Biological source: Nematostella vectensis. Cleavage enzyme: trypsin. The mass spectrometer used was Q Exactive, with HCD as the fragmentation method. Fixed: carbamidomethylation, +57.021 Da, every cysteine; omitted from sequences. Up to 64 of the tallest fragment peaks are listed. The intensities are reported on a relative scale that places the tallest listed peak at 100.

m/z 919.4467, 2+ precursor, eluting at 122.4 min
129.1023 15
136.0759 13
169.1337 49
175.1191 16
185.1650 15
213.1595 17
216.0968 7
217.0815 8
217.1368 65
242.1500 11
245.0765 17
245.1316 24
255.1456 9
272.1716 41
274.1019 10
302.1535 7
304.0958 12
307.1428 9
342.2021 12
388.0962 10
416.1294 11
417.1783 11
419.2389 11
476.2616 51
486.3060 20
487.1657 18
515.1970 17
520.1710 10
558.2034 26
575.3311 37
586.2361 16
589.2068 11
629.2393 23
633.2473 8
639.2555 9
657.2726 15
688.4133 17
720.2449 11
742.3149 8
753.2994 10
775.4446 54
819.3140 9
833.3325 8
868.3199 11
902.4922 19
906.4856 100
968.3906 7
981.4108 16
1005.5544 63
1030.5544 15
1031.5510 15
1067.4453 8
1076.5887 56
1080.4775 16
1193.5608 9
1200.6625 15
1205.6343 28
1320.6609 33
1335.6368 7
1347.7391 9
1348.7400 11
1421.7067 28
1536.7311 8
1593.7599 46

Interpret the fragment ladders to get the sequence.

The neutral mass calculated from the precursor m/z 919.4467 and charge 2+ is 1836.879 Da.

y series, C-terminal residue first, counted from water plus a proton (19.018):
y1 175.1191: +156.1013 = R
y2 272.1716: +97.0525 = P
y3 419.2389: +147.0673 = F
y4 476.2616: +57.0227 = G
y5 575.3311: +99.0695 = V
y6 688.4133: +113.0822 = L/I
y7 775.4446: +87.0313 = S
y8 906.4856: +131.0410 = M
y9 1005.5544: +99.0688 = V
y10 1076.5887: +71.0343 = A
y11 1205.6343: +129.0456 = E
y12 1320.6609: +115.0266 = D
y13 1421.7067: +101.0458 = T
y14 1536.7311: +115.0244 = D
y15 1593.7599: +57.0288 = G
Whole peptide (MH+) minus the last y ion: 244.13 = possibly F + P, or L/I + M (order not shown)

Starting from a proton (1.007), the b series reads from the N-terminus:
b2 245.1316: +244.1243 = possibly F + P, or L/I + M (order not shown)
b3 302.1535: +57.0219 = G
b4 417.1783: +115.0248 = D
b? 833.3325: +416.1542 = a gap, left open

Combined: [244.1243]GDTDEAVMSLVGFPR. These steps give only the mass of each gap. Leu and Ile weigh the same, so both are written L.

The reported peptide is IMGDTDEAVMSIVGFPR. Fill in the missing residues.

IM accounts for the 244.1243 gap (calc. 244.125).
Total: 1836.875 Da calculated, 1836.879 Da from the precursor.

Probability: 99%
Assignments:
ion	m/z
y1	175.1191
y2	272.1716
y3	419.2389
y4	476.2616
y5	575.3311
y6	688.4133
y7	775.4446
y8	906.4856
y9	1005.5544
y10	1076.5887
y11	1205.6343
y12	1320.6609
y13	1421.7067
y14	1536.7311
y15	1593.7599
b2	245.1316
b3	302.1535
b4	417.1783
b8	833.3325
y2-NH3	255.1456
a2	217.1368
internal-DT	217.0815
internal-DE	245.0765
internal-GDT	274.1019
internal-MGD	304.0958
Further peaks fit a co-eluting peptide: IVEFFGIQSSELPTIR/2 at m/z 918.50, with b2 213.1595, b3 342.2021, y4 486.3060, y8 902.4922, y9 1030.5544, y11 1200.6625